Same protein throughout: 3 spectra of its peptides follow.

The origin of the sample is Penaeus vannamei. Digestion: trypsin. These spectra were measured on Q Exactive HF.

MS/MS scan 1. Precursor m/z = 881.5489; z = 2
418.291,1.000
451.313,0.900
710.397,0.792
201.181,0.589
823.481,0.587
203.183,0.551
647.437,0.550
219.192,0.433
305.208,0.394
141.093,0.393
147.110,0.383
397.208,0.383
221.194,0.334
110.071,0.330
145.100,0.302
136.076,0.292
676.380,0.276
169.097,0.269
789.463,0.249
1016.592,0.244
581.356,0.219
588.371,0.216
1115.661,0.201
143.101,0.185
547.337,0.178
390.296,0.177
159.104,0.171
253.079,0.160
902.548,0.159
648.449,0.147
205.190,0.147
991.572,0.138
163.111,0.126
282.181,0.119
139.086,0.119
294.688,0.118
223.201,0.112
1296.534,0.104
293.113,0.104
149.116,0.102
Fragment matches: {"y1 +K[+304.2054]": 451.313, "y3 +PV": 647.437, "b1 +[+304.2054]-I": 418.291, "b2 +E": 547.337, "b3 +E": 676.380, "b4 +L": 789.463, "b5 +I": 902.548, "b6 +N": 1016.592, "b7 +V": 1115.661, "a1": 390.296}
Proposed peptide: [+304.2054]-IEELINVPVK[+304.2054]
Probability correct: 0.99

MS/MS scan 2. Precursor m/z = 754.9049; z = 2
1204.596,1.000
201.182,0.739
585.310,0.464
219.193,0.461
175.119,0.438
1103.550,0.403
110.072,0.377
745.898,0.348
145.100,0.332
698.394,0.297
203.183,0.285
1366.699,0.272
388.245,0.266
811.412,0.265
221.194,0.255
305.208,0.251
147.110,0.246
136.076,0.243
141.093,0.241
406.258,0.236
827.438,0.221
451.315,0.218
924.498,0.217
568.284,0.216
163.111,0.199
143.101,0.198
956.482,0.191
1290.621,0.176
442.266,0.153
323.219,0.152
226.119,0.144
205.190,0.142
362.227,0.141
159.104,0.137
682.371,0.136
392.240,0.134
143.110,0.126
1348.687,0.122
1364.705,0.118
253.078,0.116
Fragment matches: {"y1 +R": 175.119, "y5": 585.310, "y6 +L": 698.394, "y7 +E": 827.438, "y8 +E": 956.482, "y9 +F": 1103.550, "b1 +[+304.2054]-T": 406.258, "b3 +FE": 682.371, "b4 +E": 811.412, "b5 +L": 924.498, "y5-17": 568.284, "precursor-18^2": 745.898}
Proposed peptide: [+304.2054]-TFEELPQNAR
Probability correct: 0.99

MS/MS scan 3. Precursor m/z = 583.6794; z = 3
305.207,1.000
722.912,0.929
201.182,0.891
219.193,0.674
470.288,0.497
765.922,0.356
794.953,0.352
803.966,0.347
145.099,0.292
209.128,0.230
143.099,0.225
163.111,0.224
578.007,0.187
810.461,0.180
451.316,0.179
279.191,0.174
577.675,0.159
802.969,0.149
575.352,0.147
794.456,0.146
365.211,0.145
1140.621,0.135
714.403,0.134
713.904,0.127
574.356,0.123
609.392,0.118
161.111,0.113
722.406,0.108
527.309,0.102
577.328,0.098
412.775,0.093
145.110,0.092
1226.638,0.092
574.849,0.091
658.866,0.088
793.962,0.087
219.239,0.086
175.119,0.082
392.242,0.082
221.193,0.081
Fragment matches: {"y1 +K[+304.2054]": 451.316, "y3 +GT": 609.392, "y5 +NS": 810.461, "b1 +[+304.2054]-S": 392.242, "b2^2 +K[+304.2054]": 412.775, "b3^2 +D": 470.288, "b4^2 +N": 527.309, "precursor-18^3": 577.675, "precursor-17^3": 578.007}
Proposed peptide: [+304.2054]-SK[+304.2054]DNSGTK[+304.2054]
Probability correct: 0.99

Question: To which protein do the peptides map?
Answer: Adenylosuccinate synthetase (C7M84_015751, A0A423SPS9).

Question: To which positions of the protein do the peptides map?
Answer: SKDNSGTK (63-70), TFEELPQNAR (330-339), IEELINVPVK (345-354).

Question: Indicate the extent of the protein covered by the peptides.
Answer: Sequence coverage is 8% (28 of 369 residues).